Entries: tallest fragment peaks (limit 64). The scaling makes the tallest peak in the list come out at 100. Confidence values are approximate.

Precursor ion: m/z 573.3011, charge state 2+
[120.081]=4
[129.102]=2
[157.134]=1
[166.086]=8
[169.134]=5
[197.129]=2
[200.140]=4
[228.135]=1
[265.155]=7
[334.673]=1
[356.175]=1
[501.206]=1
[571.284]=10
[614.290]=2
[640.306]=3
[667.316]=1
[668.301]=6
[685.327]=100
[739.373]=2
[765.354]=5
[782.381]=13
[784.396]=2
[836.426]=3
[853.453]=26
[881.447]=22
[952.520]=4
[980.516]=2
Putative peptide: AIRDDNPVVF [99%]
PTMs: none
Formula: C51H80N14O16
Mass error: -0.0 ppm
Bonds covered: 5 of 9
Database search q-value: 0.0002
Species: Caenorhabditis elegans
Specificity: one end was not made by the enzyme
Assignments: 120.08: Imm-F | 157.13: a2 | 166.09: y1 | 169.13: int(PV-CO) | 197.13: int(PV) | 265.16: y2 | 501.21: int(RDDN) | 571.28: b5 | 667.32: b6-H2O | 668.30: b6-NH3 | 685.33: b6 | 765.35: b7-NH3 | 782.38: b7 | 853.45: a8 | 881.45: b8 | 952.52: a9 | 980.52: b9

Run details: Organism: Caenorhabditis elegans. Sample details: strain: syp-4::ha(ie29); gfp::cosa-1(meIs8); genotype: HA-tagged SYP-4, GFP-tagged COSA-1; material: meiotic nuclei from germline; time: young adult (48 hours after L1); medium: peptone-enriched nematode growth medium with E. coli OP50; treatment: bait: anti-HA antibody (SYP-4::HA); extract: anti-HA immunoprecipitation, in-gel digestion. The protease here was chymotrypsin.